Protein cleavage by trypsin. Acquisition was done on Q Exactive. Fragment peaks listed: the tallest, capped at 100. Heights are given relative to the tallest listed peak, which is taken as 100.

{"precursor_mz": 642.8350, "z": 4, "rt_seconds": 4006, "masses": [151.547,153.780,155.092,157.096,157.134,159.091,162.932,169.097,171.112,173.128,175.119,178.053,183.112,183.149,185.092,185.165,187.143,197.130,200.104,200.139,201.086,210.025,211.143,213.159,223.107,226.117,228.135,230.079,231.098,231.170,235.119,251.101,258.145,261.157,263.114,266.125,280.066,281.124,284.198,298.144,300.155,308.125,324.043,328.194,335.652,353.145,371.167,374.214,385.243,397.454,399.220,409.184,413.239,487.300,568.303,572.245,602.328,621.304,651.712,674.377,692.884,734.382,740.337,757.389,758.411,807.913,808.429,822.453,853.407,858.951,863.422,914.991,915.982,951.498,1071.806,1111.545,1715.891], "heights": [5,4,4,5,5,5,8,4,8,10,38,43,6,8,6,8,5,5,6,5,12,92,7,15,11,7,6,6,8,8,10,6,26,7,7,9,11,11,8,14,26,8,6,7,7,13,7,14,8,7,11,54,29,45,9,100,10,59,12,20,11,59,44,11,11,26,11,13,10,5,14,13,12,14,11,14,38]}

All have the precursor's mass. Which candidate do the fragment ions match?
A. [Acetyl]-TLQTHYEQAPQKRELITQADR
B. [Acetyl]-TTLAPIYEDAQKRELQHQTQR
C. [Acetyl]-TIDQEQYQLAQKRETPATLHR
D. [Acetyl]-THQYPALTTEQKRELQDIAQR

Option D, [Acetyl]-THQYPALTTEQKRELQDIAQR.

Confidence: 99%
Marked peaks: y_1 = 175.119; b_2-H2O = 263.114; b_2 = 281.124; DIA internal = 300.155; y_3 = 374.214; b_3 = 409.184; y_7-H2O^2+ = 413.239; y_4 = 487.300; b_4 = 572.245; y_5 = 602.328; y_11^2+ = 692.884; b_6 = 740.337; b_7 = 853.407; b_14^2+ = 863.422; y_15^2+ = 914.991; y_14 = 1715.891